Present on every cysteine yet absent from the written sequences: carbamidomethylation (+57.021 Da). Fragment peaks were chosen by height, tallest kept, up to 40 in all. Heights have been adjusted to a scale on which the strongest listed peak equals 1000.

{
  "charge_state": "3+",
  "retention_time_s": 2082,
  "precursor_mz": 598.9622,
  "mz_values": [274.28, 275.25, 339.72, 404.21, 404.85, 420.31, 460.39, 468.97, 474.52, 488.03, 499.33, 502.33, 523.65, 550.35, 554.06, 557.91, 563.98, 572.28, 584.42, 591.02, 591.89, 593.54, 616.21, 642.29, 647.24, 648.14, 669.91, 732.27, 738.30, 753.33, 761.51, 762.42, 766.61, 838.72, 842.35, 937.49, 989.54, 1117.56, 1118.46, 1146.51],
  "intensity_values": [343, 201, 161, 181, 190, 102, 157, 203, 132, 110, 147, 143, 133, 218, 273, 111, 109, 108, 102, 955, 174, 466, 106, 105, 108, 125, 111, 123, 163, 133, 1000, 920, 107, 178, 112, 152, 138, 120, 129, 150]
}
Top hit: RQQHQEEEDILDVR, 99%
Chemical formula: C73H119N25O28 | Error: -0.5 ppm | Bond coverage: 7 of 13 | Organism: Homo sapiens
Identified fragments:
y2 274.28
b5++ 339.72
b6++ 404.21
b7++ 468.97
y4 502.33
b4 550.35
b9++ 591.02
b10++ 647.24
b12++ 761.51
y9 1117.56

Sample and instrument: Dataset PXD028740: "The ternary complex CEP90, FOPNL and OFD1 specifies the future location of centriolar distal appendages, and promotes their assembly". The biological material was derived from Homo sapiens. Recorded for this sample: strain: HEK293 Flp-In T-REx; material: centrosome-nucleus complexes; extract: streptavidin pull-down (BioID). Protease for the digest: trypsin. The instrument in this experiment was Orbitrap Fusion; ions were fragmented by CID. Fragment masses are of low resolution, good to about 0.5 m/z.